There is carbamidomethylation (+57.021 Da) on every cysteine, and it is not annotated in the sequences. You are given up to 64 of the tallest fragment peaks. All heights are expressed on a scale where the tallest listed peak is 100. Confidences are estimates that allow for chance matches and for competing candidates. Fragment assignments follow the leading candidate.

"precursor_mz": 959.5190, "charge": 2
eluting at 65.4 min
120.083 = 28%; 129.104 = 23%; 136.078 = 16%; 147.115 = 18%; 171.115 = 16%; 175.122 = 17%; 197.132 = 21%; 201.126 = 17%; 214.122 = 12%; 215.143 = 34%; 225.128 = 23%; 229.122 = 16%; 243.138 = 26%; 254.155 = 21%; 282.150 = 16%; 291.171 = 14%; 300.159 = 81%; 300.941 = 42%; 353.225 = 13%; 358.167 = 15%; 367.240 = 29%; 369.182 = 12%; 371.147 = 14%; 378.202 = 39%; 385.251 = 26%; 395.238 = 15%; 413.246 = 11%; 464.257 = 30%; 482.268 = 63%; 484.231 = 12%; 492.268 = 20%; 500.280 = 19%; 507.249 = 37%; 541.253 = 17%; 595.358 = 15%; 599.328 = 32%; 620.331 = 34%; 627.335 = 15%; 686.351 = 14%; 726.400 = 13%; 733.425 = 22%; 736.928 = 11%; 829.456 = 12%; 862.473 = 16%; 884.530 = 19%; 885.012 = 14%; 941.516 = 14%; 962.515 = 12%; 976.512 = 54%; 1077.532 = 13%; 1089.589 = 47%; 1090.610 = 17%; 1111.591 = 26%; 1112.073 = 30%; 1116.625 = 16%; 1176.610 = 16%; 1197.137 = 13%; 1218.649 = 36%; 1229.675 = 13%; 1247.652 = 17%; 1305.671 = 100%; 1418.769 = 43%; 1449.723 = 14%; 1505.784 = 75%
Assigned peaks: {"147.115": "y1", "291.171": "y3", "378.202": "y4", "507.249": "y5", "620.331": "y6", "733.425": "y7", "862.473": "y8", "976.512": "y9", "1089.589": "y10", "1218.649": "y11", "1305.671": "y12", "1418.769": "y13", "1505.784": "y14", "243.138": "b2", "300.159": "b3", "413.246": "b4", "500.280": "b5", "129.104": "y1-H2O", "225.128": "b2-H2O", "282.150": "b3-H2O", "395.238": "b4-H2O", "482.268": "b5-H2O", "595.358": "b6-H2O", "215.143": "a2", "385.251": "a4", "171.115": "internal LG", "201.126": "internal LS"}
Peptide call: ELGLSLSEINELLESGSK
Posterior probability: 99%
Mods: none
Chemical formula: C82H140N20O32
Mass error: +15.2 ppm
Explained intensity: 58%
Bond coverage: 15 of 17
Precursor neutral mass: 1917.023 Da
Looks chimeric with: IDELMAAVDSYIPTPER, charge 2, m/z 960.49; its peaks: y1 175.122, b2 229.122, b3 358.167, y5 599.328, y8 962.515, y9 1077.532, y10 1176.610, y11 1247.652, y13 1449.723

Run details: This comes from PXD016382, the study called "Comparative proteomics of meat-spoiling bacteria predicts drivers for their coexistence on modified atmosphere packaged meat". Sample conditions: material: bacterial cells; medium: meat simulation medium; time: exponential growth phase. The proteins had been digested by trypsin. Instrument used: Q Exactive HF-X. Fragmentation used: HCD.